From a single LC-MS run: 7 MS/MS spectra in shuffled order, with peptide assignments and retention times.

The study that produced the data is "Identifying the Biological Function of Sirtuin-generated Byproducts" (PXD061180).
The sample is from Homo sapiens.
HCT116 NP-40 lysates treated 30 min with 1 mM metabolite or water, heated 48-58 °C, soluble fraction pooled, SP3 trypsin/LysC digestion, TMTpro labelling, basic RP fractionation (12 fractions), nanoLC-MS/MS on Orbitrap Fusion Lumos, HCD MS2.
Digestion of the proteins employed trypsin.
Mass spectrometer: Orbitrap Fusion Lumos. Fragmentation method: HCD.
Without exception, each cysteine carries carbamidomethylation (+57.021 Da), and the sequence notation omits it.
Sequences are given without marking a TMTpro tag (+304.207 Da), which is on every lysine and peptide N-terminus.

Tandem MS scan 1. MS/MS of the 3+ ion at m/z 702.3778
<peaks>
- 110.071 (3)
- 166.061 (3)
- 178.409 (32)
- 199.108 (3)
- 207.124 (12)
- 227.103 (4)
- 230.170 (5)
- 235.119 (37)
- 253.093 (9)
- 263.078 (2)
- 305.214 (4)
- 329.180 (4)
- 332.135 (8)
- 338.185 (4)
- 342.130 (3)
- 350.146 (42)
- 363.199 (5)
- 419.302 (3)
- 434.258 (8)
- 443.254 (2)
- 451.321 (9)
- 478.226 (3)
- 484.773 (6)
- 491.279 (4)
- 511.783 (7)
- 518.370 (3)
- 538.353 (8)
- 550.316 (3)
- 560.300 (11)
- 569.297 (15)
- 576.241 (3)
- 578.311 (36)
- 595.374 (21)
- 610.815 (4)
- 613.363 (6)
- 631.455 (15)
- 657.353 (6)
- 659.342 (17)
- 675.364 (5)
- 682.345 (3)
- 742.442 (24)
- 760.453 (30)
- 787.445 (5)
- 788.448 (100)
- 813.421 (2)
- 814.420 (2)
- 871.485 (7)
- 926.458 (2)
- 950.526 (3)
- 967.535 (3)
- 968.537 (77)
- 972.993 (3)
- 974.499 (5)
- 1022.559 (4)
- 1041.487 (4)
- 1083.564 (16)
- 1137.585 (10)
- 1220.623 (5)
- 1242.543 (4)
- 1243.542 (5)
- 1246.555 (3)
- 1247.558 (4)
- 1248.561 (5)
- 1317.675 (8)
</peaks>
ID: EGSPIPHDPEFGSK
Reliability: high
Next best: none
Interpreted peaks: 451.321 -> y1+, 538.353 -> y2+, 595.374 -> y3+, 742.442 -> y4+, 871.485 -> y5+, 968.537 -> y6+, 484.773 -> y6++, 1083.564 -> y7+, 1220.623 -> y8+, 610.815 -> y8++, 1317.675 -> y9+, 659.342 -> y9++, 434.258 -> b1+, 491.279 -> b2+, 578.311 -> b3+, 675.364 -> b4+, 788.448 -> b5+, 1022.559 -> b7+, 511.783 -> b7++, 1137.585 -> b8+, 569.297 -> b8++, 682.345 -> b10++, 950.526 -> y6-H2O+, 560.300 -> b3-H2O+, 657.353 -> b4-H2O+, 550.316 -> a3+, 760.453 -> a5+, 199.108 -> int(PE-CO), 207.124 -> int(PH-CO), 227.103 -> int(PE), 235.119 -> int(PH), 253.093 -> int(HD), 342.130 -> int(DPE), 350.146 -> int(PHD), 576.241 -> int(PHDPE), 110.071 -> imm(H), 305.214 -> cleaved tag
Looks chimeric with: VEFMDDTSR, 2+, precursor 702.34. Ions: 363.199 -> y3+, 478.226 -> y4+, 926.458 -> b5+, 1041.487 -> b6+
Eluted at 26.7 min

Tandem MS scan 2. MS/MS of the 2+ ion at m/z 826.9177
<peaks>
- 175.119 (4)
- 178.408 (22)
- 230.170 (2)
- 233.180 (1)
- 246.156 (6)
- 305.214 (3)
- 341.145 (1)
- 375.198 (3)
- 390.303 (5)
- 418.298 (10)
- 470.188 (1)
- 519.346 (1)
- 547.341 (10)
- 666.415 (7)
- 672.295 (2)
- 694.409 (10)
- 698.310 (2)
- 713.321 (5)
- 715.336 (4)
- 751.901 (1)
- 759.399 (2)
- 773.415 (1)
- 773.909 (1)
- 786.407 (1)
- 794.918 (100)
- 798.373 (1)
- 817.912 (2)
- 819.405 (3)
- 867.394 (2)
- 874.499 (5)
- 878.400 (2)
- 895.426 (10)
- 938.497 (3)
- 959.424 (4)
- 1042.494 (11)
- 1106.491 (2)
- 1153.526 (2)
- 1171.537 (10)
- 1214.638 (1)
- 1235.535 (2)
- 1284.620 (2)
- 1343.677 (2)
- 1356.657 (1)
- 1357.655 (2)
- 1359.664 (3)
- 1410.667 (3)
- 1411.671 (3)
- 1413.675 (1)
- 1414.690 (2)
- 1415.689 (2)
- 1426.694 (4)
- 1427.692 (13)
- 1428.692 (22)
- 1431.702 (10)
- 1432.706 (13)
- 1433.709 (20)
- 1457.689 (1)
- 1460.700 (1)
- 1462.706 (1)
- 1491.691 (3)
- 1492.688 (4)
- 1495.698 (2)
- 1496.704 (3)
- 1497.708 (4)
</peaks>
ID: IEFPM[Oxidation]PNEEAR
Reliability: high
Next best: none
Interpreted peaks: 175.119 -> y1+, 246.156 -> y2+, 375.198 -> y3+, 715.336 -> y6+, 959.424 -> y8+, 1106.491 -> y9+, 1235.535 -> y10+, 418.298 -> b1+, 547.341 -> b2+, 694.409 -> b3+, 938.497 -> b5+, 698.310 -> y6-NH3+, 798.373 -> y7-CH4SO+, 895.426 -> y8-CH4SO+, 1042.494 -> y9-CH4SO+, 1171.537 -> y10-CH4SO+, 874.499 -> b5-CH4SO+, 1214.638 -> b8-CH4SO+, 1343.677 -> b9-CH4SO+, 1460.700 -> b10-H2O+, 390.303 -> a1+, 519.346 -> a2+, 666.415 -> a3+, 794.918 -> parent-CH4SO++, 817.912 -> parent-H2O++, 305.214 -> cleaved tag
Eluted at 36.4 min

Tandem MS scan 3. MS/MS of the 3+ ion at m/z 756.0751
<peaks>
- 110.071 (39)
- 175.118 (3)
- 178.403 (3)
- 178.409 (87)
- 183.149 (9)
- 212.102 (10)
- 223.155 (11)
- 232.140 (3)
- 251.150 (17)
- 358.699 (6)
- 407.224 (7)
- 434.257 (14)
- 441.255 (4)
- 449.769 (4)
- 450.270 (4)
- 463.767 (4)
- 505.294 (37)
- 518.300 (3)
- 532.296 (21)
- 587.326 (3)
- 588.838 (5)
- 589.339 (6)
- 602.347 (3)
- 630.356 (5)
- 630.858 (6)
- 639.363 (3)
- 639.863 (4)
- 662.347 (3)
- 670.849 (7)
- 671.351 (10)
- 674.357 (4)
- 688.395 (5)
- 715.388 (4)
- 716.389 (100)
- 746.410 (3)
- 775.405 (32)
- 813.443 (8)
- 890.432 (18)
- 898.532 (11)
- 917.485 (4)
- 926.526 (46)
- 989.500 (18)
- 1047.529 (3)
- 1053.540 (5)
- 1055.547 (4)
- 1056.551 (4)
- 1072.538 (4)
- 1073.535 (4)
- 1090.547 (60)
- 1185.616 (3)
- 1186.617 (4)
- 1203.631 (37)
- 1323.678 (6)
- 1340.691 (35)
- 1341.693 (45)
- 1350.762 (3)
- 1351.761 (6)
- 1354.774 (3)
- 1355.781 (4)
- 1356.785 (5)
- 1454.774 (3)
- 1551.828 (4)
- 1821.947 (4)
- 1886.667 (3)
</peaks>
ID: EAPNPIHLTVDTSLQNGR
Reliability: high
Next best: none
Interpreted peaks: 175.118 -> y1+, 232.140 -> y2+, 587.326 -> y5+, 674.357 -> y6+, 775.405 -> y7+, 890.432 -> y8+, 989.500 -> y9+, 1090.547 -> y10+, 1203.631 -> y11+, 1340.691 -> y12+, 670.849 -> y12++, 434.257 -> b1+, 505.294 -> b2+, 602.347 -> b3+, 716.389 -> b4+, 813.443 -> b5+, 926.526 -> b6+, 532.296 -> b7++, 588.838 -> b8++, 639.363 -> b9++, 746.410 -> b11++, 1072.538 -> y10-H2O+, 1185.616 -> y11-H2O+, 630.356 -> b9-H2O++, 688.395 -> a4+, 898.532 -> a6+, 212.102 -> int(PN), 223.155 -> int(IH-CO), 251.150 -> int(IH), 110.071 -> imm(H), 589.339 -> b8++ iso1, 630.858 -> b9-H2O++ iso1, 639.863 -> b9++ iso1, 671.351 -> y12++ iso1, 1073.535 -> y10-H2O+ iso1, 1186.617 -> y11-H2O+ iso1, 1341.693 -> y12+ iso1
Eluted at 40.4 min

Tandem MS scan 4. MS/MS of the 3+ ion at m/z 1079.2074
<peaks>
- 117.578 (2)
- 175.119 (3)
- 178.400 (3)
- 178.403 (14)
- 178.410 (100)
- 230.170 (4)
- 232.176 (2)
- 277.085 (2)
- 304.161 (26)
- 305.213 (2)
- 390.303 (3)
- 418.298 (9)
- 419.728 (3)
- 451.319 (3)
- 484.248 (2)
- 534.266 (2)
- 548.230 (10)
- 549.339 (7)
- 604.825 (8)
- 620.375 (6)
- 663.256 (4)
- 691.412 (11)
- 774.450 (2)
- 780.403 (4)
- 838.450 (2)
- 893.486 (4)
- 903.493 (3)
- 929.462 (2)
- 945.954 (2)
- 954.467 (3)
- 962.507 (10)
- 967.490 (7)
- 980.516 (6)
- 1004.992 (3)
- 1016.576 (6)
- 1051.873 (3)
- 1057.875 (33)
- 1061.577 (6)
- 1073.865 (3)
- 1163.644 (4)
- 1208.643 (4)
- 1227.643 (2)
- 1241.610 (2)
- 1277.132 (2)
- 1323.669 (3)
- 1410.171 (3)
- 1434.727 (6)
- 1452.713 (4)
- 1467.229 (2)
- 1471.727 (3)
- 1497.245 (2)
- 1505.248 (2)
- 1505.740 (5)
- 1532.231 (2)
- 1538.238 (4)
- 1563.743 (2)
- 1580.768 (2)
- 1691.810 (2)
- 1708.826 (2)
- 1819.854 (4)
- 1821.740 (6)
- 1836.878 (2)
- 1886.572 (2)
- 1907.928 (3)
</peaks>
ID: LMAAM[Oxidation]EIFTAQQQEDIKDEDER
Reliability: high
Next best: none
Interpreted peaks: 175.119 -> y1+, 304.161 -> y2+, 548.230 -> y4+, 663.256 -> y5+, 1208.643 -> y7+, 604.825 -> y7++, 1323.669 -> y8+, 1452.713 -> y9+, 1580.768 -> y10+, 1708.826 -> y11+, 1836.878 -> y12+, 1907.928 -> y13+, 954.467 -> y13++, 1004.992 -> y14++, 418.298 -> b1+, 549.339 -> b2+, 620.375 -> b3+, 691.412 -> b4+, 838.450 -> b5+, 967.490 -> b6+, 1227.643 -> b8+, 1563.743 -> y10-NH3+, 1691.810 -> y11-NH3+, 1819.854 -> y12-NH3+, 945.954 -> y13-NH3++, 774.450 -> b5-CH4SO+, 903.493 -> b6-CH4SO+, 1016.576 -> b7-CH4SO+, 1163.644 -> b8-CH4SO+, 390.303 -> a1+, 1057.875 -> parent-CH4SO+++, 305.213 -> cleaved tag
Eluted at 68.8 min

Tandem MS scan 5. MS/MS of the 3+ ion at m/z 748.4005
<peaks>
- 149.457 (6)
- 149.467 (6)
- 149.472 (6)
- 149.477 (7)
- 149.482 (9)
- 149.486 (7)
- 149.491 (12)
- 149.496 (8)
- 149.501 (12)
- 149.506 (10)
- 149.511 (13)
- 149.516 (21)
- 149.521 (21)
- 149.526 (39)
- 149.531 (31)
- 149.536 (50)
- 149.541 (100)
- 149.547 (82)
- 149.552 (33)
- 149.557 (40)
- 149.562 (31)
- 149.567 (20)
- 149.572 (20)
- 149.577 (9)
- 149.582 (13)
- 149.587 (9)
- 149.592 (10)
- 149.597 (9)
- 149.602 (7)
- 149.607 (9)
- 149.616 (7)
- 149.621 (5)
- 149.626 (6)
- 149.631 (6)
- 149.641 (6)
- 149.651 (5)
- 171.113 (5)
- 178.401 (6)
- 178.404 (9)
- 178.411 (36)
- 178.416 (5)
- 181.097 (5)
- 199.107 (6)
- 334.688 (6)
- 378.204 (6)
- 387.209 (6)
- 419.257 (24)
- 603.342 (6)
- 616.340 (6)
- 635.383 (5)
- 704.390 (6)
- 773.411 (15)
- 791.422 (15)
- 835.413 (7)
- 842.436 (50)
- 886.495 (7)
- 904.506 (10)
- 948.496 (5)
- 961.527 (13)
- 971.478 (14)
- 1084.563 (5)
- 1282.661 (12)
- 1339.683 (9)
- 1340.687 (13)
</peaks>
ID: NPSTSLGPTLEPEEVVNR
Reliability: high
Next best: none
Interpreted peaks: 616.340 -> y5+, 842.436 -> y7+, 971.478 -> y8+, 1084.563 -> y9+, 1282.661 -> y11+, 1339.683 -> y12+, 419.257 -> b1+, 603.342 -> b3+, 704.390 -> b4+, 791.422 -> b5+, 904.506 -> b6+, 961.527 -> b7+, 773.411 -> b5-H2O+, 886.495 -> b6-H2O+, 1340.687 -> y12+ iso1
Eluted at 44.1 min

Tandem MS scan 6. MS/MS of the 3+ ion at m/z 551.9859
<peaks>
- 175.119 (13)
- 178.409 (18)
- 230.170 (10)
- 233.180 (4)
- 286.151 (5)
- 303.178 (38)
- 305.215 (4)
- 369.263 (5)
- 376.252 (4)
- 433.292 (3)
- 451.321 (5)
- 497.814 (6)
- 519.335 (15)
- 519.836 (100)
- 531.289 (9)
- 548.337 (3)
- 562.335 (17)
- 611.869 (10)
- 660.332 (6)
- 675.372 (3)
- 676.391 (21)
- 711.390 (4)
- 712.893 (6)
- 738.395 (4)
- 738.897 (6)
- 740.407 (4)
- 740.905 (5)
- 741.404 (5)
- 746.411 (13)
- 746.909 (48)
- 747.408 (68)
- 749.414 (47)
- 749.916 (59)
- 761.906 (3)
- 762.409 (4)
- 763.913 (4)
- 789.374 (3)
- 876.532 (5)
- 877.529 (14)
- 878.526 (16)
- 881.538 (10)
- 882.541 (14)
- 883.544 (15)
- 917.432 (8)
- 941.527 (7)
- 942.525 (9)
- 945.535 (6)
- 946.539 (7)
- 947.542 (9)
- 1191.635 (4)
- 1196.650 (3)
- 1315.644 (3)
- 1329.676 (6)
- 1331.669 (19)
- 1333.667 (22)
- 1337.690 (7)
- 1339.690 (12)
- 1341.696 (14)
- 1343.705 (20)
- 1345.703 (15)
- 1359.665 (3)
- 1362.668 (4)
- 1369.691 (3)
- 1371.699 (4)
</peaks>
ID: KQEEVEQR
Reliability: high
Next best: none
Interpreted peaks: 175.119 -> y1+, 303.178 -> y2+, 531.289 -> y4+, 660.332 -> y5+, 789.374 -> y6+, 917.432 -> y7+, 369.263 -> b1++, 433.292 -> b2++, 497.814 -> b3++, 562.335 -> b4++, 611.869 -> b5++, 676.391 -> b6++, 286.151 -> y2-NH3+, 305.215 -> cleaved tag
Eluted at 9.4 min

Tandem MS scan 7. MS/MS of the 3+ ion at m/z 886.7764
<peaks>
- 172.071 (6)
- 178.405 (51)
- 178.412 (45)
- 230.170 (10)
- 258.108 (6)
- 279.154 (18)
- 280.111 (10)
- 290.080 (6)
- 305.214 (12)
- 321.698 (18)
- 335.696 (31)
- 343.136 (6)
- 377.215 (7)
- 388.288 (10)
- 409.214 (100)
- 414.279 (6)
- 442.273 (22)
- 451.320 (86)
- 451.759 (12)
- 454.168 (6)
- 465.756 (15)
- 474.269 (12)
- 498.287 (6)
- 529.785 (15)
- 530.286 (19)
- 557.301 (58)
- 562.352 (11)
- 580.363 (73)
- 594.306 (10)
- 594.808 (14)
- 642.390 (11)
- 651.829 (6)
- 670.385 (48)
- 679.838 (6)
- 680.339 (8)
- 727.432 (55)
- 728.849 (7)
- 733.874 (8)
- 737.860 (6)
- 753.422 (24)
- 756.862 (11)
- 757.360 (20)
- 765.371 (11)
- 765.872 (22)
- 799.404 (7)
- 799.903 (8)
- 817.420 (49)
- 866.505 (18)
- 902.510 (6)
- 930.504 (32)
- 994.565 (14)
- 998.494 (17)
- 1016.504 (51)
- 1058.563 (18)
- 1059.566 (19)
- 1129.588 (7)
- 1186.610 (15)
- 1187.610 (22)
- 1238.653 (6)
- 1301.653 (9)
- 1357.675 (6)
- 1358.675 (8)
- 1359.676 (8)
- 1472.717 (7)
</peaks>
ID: HDIM[Oxidation]IQENGNGLECFEK
Reliability: high
Next best: none
Interpreted peaks: 451.320 -> y1+, 580.363 -> y2+, 727.432 -> y3+, 1016.504 -> y5+, 1129.588 -> y6+, 1186.610 -> y7+, 1357.675 -> y9+, 442.273 -> b1+, 557.301 -> b2+, 279.154 -> b2++, 670.385 -> b3+, 335.696 -> b3++, 817.420 -> b4+, 409.214 -> b4++, 930.504 -> b5+, 465.756 -> b5++, 1058.563 -> b6+, 529.785 -> b6++, 1187.610 -> b7+, 594.306 -> b7++, 1301.653 -> b8+, 1358.675 -> b9+, 679.838 -> b9++, 1472.717 -> b10+, 765.371 -> b11++, 562.352 -> y2-H2O+, 998.494 -> y5-H2O+, 753.422 -> b4-CH4SO+, 799.404 -> b4-H2O+, 866.505 -> b5-CH4SO+, 994.565 -> b6-CH4SO+, 756.862 -> b11-NH3++, 414.279 -> a1+, 642.390 -> a3+, 902.510 -> a5+, 172.071 -> int(NG), 258.108 -> int(QE), 290.080 -> int(EC), 343.136 -> int(NGNG), 305.214 -> cleaved tag, 530.286 -> b6++ iso1, 594.808 -> b7++ iso1, 680.339 -> b9++ iso1, 1059.566 -> b6+ iso1, 1359.676 -> b9+ iso1
Eluted at 37.1 min